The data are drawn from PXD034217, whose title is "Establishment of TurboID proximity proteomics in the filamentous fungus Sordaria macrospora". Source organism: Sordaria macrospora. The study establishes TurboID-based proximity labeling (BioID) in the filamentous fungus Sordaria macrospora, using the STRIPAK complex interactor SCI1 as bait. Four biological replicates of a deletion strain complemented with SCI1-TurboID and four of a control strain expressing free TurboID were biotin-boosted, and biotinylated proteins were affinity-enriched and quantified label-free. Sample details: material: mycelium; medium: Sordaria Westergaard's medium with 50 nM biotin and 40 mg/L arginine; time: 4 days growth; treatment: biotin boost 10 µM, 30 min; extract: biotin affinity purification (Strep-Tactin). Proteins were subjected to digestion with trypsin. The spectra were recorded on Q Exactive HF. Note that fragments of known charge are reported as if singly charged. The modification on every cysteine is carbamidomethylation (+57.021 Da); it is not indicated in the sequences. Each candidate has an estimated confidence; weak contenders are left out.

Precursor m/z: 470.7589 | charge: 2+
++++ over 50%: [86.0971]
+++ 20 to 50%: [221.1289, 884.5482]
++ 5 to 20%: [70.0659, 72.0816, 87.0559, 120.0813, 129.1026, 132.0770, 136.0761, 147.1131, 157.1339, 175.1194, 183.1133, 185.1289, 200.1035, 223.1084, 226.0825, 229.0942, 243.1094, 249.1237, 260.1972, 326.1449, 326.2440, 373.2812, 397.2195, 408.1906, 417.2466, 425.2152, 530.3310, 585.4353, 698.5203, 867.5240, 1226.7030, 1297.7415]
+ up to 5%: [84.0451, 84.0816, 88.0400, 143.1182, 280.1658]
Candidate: no peptide assigned
Precursor neutral mass: 939.503 Da